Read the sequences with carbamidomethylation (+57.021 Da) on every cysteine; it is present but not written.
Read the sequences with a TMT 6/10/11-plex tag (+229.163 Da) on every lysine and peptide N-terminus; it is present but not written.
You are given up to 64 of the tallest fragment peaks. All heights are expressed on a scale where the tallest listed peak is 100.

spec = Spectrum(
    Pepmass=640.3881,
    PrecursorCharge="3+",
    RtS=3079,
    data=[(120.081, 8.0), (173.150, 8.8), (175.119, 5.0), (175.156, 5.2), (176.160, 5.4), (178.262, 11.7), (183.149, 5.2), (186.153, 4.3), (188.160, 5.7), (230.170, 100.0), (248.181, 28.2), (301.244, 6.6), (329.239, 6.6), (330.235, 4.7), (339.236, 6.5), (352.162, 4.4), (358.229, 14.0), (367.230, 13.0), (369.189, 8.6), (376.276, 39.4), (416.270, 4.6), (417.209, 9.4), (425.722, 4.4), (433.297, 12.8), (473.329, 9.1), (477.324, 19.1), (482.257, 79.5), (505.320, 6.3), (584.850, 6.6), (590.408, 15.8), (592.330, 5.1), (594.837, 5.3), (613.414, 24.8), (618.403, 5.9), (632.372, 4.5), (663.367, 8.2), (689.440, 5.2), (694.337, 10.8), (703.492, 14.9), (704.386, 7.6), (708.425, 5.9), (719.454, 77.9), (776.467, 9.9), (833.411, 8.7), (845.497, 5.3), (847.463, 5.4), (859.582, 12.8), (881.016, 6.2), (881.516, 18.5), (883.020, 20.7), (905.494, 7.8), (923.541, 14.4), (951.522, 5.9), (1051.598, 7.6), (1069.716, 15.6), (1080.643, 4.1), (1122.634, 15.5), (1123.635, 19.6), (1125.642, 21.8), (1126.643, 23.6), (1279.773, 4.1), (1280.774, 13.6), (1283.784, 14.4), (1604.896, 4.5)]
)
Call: HDPDRPIGVLLTK
Estimated confidence: very high, 99%
Mods: only the fixed ones
Molecular formula: C81[13C]8H149N21[15N]2O23
Calculated monoisotopic mass: 1918.1406 Da
Precursor mass error: +1.0 ppm
Share of listed intensity explained: 52%
Bonds covered: 9 of 12
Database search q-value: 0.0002
Neutral mass: 1918.142 Da
Residues the ladder does not order: P3-D4, P6-I7, G8-V9
Annotated peaks: y1 (376.276), y2 (477.324), y3 (590.408), y4 (703.492), y6 (859.582), y8 (1069.716), y9^2+ (613.414), y11^2+ (719.454), b1 (367.230), b2 (482.257), b4 (694.337), b5^2+ (425.722), b5-17 (833.411), b5-17^2+ (417.209), a1 (339.236), PDR internal (369.189), tag ion (230.170)

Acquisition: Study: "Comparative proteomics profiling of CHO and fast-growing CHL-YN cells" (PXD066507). The sample is from Cricetulus griseus. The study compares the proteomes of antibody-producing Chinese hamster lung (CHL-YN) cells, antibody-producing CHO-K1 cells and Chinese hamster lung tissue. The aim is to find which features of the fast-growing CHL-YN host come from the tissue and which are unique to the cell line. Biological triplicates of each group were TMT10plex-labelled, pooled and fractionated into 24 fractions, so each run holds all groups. Conditions of this sample: tmt channels: CHO-K1-IgG cells, CHL-YN-IgG cells, lung tissue (triplicates); fraction: 12. Enzyme: trypsin. Fragmentation: HCD; instrument: Orbitrap Fusion Lumos.